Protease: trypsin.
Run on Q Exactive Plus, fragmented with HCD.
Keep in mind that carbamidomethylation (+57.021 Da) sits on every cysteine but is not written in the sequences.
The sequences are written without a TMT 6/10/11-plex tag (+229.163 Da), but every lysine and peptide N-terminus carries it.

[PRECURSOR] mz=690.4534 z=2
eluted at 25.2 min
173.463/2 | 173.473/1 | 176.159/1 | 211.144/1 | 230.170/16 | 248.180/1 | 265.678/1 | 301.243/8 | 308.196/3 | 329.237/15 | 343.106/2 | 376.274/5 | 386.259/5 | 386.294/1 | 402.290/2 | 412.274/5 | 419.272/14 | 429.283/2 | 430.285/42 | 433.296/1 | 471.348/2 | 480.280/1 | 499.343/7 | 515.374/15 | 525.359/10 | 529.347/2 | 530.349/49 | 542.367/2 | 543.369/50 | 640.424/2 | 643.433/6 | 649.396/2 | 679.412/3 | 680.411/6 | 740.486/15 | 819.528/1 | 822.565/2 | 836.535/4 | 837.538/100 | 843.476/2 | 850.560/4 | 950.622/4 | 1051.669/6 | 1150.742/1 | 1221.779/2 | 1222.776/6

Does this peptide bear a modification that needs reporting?
Modifications to report: none.

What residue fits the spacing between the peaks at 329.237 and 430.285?
The observed gap, 101.048, agrees with the residue mass of threonine (T), 101.048.

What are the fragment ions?
y1 = 376.274 | y2 = 433.296 | y3 = 530.349 | y4 = 643.433 | y5 = 740.486 | y6 = 837.538 | y6^2 = 419.272 | y7 = 950.622 | y8 = 1051.669 | b1 = 329.237 | b2 = 430.285 | b3 = 543.369 | b4 = 640.424 | b6 = 850.560 | b2-H2O = 412.274 | b3-H2O = 525.359 | a1 = 301.243 | a2 = 402.290 | a3 = 515.374 | a6 = 822.565 | int IP = 211.144 | int IPP = 308.196 | whole tag = 230.170

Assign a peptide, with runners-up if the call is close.
VTIPPLPGK
Match confidence: confident, 99%
Close rivals: none

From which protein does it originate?
Sorting nexin-3 (CTHT_0011560, G0S0X3, Chaetomium thermophilum), residues 135 to 143.